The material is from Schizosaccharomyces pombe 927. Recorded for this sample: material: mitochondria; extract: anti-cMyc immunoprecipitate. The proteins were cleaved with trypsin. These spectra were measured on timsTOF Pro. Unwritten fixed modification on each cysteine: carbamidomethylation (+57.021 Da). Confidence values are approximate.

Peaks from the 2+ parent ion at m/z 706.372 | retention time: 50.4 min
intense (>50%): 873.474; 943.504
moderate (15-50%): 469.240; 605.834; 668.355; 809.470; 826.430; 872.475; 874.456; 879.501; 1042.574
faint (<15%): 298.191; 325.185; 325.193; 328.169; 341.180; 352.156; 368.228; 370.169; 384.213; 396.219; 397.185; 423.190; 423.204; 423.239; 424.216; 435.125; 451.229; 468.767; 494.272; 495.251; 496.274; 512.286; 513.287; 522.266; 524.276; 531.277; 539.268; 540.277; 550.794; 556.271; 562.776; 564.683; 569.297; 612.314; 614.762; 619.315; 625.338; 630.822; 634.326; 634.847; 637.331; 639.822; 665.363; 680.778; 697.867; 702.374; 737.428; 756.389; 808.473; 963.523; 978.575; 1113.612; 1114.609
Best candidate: GSGPAVAPRPVM(ox)SAV
Assignment confidence: very high, 99%
Other contenders: none found
Monoisotopic mass: 1410.7289 Da | Matched intensity: 48% | Precursor neutral mass: 1410.729 Da
Fragment matches: y4 (423.190), y5 (522.266), y6 (619.315), y8 (872.475), y9 (943.504), y10 (1042.574), y11 (1113.612), y12++ (605.834), b5 (370.169), b6 (469.240), b7 (540.277), b8 (637.331), b13++ (612.314), y8-CH4SO (808.473), y9-CH4SO (879.501), y10-CH4SO (978.575), y13-H2O++ (625.338), b5-H2O (352.156), b6-H2O (451.229), a7 (512.286), parent-NH3++ (697.867), int(GPAV) (325.185), y11 isotope (1114.609)